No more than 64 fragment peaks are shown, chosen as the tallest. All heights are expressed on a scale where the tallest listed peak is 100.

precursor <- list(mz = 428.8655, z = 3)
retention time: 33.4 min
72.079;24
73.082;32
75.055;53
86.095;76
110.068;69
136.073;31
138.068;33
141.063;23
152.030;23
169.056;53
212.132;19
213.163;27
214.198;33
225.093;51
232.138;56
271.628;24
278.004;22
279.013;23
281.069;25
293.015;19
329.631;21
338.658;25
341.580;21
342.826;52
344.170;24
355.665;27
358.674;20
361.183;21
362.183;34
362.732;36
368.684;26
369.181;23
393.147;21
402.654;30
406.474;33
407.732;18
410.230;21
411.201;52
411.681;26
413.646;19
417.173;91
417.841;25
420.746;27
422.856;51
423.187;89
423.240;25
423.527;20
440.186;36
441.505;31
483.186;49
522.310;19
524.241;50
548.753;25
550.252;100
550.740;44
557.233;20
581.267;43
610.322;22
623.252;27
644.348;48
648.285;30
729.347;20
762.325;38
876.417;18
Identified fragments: [(550.252, "y9++"), (423.187, "prec-NH3+++"), (110.068, "immonium H"), (232.138, "y2"), (422.856, "prec-H2O+++"), (524.241, "y4"), (581.267, "y5"), (136.073, "immonium Y"), (355.665, "y6-H2O++"), (361.183, "y3"), (393.147, "b4-NH3")]
Interpretation: GQSHFFGYEGR
Conf.: 99%
Modified residues: none; Explained intensity: 25%; Cleavages seen: 5 of 10; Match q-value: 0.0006; Protein: Pyrophosphate--fructose 6-phosphate 1-phosphotransferase subunit beta (PFP-BETA, W9RHD5); Protein positions: 431-441

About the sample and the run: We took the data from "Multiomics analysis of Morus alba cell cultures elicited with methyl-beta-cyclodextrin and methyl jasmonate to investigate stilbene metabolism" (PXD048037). The sample was sourced from Morus alba. Morus alba cell suspension cultures were elicited with methyl-beta-cyclodextrin plus methyl jasmonate to study stilbene biosynthesis. Elicited and control cultures were sampled over a time course, and label-free proteomics was run at 24, 48 and 72 hours alongside RNA-seq used to reannotate the genome. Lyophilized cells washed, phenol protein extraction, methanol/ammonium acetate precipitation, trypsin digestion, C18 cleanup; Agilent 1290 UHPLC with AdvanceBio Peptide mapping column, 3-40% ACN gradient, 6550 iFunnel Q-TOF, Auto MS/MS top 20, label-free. Recorded for this sample: material: suspension culture cells; extract: total protein, phenol extraction, tryptic digest; time: 72 h. The protease here was trypsin. Instrument = 6550 iFunnel Q-TOF LC/MS; fragmentation = CID.